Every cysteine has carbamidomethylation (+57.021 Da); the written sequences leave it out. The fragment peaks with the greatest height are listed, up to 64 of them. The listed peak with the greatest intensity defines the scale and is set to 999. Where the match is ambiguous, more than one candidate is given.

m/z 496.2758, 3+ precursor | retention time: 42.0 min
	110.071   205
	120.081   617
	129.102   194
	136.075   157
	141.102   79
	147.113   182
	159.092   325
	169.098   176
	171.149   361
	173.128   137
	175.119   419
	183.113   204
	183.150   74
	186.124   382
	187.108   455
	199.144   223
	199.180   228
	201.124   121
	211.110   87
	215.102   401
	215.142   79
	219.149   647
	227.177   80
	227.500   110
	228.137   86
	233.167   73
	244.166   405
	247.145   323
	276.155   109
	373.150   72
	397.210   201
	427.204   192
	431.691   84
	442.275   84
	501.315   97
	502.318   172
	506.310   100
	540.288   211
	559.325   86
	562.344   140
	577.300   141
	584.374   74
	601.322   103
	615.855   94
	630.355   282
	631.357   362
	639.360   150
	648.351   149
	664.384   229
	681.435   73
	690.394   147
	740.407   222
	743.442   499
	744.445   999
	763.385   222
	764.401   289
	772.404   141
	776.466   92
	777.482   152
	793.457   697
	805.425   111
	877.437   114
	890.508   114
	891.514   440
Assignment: KGYWLVTVLHDR
Certainty: secure, 99%
Modifications: none
Formula: C70H107N19O17
Theoretical neutral mass: 1485.8092 Da
Matched intensity: 18%
Protein match: Prolyl-tRNA synthetase associated domain-containing protein 1 (PRORSD1, A1A4Q2)
Precursor neutral mass: 1485.806 Da
Fragment annotation: 175.119: y_1 | 427.204: y_3 | 540.288: y_4 | 639.360: y_5 | 740.407: y_6 | 186.124: b_2 | 648.351: b_5 | 169.098: b_2-NH3 | 110.071: imm H | 136.075: imm Y | 159.092: imm W

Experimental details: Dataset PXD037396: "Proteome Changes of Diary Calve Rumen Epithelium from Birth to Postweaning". This one is from Bos taurus. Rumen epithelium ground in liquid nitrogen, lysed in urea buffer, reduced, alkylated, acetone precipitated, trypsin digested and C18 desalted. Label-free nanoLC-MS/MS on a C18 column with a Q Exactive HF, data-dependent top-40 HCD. Sample conditions: strain: Holstein; material: rumen epithelium. Proteins were digested with trypsin. Fragmentation by HCD; spectra measured on Q Exactive HF.